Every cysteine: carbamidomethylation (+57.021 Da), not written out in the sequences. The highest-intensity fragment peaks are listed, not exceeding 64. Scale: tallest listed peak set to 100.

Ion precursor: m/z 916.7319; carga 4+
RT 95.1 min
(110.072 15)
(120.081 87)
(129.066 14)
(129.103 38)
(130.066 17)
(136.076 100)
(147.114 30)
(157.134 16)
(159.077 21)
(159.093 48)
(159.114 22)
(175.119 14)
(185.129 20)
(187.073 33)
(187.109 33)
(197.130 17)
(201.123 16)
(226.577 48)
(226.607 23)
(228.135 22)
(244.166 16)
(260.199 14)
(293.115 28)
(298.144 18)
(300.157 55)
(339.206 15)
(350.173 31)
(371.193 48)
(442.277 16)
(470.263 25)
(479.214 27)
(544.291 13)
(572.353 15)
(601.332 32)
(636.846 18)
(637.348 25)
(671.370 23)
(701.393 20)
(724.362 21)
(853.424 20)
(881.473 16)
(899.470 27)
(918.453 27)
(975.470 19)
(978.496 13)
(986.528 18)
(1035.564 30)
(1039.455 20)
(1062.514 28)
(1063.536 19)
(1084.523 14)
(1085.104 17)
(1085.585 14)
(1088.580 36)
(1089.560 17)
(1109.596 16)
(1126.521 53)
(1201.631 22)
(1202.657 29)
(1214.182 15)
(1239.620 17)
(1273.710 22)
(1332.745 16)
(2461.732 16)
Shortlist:
* DALAVVGDIIHQVKPDEIVGVAGQLSDAESMM(ox)VLK	45%
* DALAVVGDIIHQVKPDEIVGVAGQLSDAESM(ox)MVLK	45%
Precursor neutral mass: 3662.898 Da
Peak assignments for the first candidate:
immonium H: 110.072
y1-H2O: 129.103
y1: 147.114
a2: 159.077
b2: 187.073
GVA internal: 228.135
y2: 260.199
b3: 300.157
b4: 371.193
b5: 470.263
y5: 637.348
y6: 724.362
y7: 853.424
b20(2+): 1035.564
y10-CH4SO: 1062.514
b21(2+): 1085.104
y10: 1126.521
y11: 1239.620

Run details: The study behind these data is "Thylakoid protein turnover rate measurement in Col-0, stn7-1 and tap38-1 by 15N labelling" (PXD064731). The sample was obtained from Arabidopsis thaliana. Sample conditions: strain: Col-0; genotype: wild type; treatment: 15N metabolic labelling. The peptides come from proteins digested with trypsin. The instrument in this experiment was Orbitrap Exploris 240; ions were fragmented by HCD.